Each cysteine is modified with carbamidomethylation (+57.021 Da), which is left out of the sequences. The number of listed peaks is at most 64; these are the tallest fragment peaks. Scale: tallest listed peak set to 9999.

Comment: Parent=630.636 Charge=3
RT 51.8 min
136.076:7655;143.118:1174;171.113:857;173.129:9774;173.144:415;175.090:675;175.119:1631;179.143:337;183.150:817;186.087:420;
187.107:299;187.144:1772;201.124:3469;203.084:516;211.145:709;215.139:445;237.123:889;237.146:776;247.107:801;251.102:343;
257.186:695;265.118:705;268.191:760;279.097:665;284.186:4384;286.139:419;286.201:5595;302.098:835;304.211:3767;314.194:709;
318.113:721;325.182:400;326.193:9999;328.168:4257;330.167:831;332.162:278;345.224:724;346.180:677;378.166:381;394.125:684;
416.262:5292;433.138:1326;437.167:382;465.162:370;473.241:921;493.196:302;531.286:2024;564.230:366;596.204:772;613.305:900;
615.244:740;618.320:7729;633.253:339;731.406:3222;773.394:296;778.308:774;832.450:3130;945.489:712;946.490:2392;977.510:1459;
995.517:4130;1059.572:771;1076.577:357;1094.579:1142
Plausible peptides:
- SIMADDYVYTISDAGLR (confidence 99%)
PTMs: none
Bond coverage: 12 of 16
Measured neutral mass: 1888.886 Da
Peak labels: a2 (173.129), y6 (618.320), immonium Y (136.076), y4 (416.262), y9 (995.517), b2 (201.124), y7 (731.406), y8 (832.450), y5 (531.286), internal TI-CO (187.144), y1 (175.119), y9-H2O (977.510), internal MADD (433.138), internal GL-CO (143.118), y10 (1094.579), internal YT-CO (237.123), internal GL (171.113), internal ADD (302.098), internal YT-H2O (247.107), b7-H2O (778.308), b6-H2O (615.244), y3 (345.224), internal MAD (318.113), internal YT (265.118), internal DDY (394.125), internal MA-CO (175.090), internal DY (279.097), internal MA (203.084), internal TI (215.139), internal DYV (378.166), internal ADDY (465.162), y10-H2O (1076.577), internal DY-CO (251.102), b6 (633.253), internal DDYV (493.196), b3 (332.162)

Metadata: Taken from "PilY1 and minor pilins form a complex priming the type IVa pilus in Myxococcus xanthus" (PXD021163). Organism(s): Myxococcus xanthus DK 1622. Sample conditions: strain: DK1622 derivative. Peptides were produced with trypsin as the protease. The peptides were measured on Q Exactive.